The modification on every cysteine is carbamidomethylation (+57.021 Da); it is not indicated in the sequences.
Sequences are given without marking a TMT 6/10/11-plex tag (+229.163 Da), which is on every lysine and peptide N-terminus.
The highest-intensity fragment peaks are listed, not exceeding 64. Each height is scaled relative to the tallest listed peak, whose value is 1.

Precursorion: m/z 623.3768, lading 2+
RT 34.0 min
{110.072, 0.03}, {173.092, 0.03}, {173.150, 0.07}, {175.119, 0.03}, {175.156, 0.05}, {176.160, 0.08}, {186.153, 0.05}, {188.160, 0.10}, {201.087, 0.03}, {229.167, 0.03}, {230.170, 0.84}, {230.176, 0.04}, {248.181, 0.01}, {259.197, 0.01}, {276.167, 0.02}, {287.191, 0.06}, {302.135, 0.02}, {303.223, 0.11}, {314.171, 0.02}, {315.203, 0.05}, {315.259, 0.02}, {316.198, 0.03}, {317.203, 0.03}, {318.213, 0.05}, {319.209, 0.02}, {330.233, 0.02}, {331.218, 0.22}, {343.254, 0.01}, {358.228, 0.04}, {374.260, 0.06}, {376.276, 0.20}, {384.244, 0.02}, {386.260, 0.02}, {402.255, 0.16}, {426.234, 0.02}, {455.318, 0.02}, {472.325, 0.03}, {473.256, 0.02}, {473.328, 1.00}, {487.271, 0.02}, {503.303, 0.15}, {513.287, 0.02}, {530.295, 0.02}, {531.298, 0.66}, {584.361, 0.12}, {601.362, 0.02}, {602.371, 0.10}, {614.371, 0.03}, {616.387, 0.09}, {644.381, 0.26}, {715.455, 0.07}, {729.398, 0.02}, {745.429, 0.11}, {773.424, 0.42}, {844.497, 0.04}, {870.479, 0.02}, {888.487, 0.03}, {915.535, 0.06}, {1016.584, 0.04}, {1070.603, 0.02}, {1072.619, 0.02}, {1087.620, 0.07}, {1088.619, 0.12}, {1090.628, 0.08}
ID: TAEIEPK
P(correct): 0.99
Elemental formula: C50[13C]8H98N10[15N]2O17
Precursor error: +0.7 ppm
Intensity explained: 78%
Bonds covered: 6 of 6
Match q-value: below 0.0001
Protein's organism: Homo sapiens
Precursor neutral mass: 1244.739 Da
Order not fixed by the main ion series: none
Fragment matches:
173.092 → internal AE-CO
201.087 → internal AE
230.170 → cleaved tag
303.223 → a1
314.171 → internal AEI
331.218 → b1
358.228 → y4 2+
374.260 → a2
376.276 → y1
384.244 → b2-H2O
402.255 → b2
455.318 → y2-H2O
473.328 → y2
503.303 → a3
513.287 → b3-H2O
531.298 → b3
584.361 → y3-H2O
602.371 → y3
614.371 → prec-H2O 2+
616.387 → a4
644.381 → b4
715.455 → y4
745.429 → a5
773.424 → b5
844.497 → y5
870.479 → b6
915.535 → y6

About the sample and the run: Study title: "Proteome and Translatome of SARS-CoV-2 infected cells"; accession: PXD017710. Sample organism: Homo sapiens. Recorded for this sample: run type: fraction series; material: cells; fraction: 3. The digest was prepared with trypsin. Note that the data were acquired on Q Exactive HF with HCD fragmentation.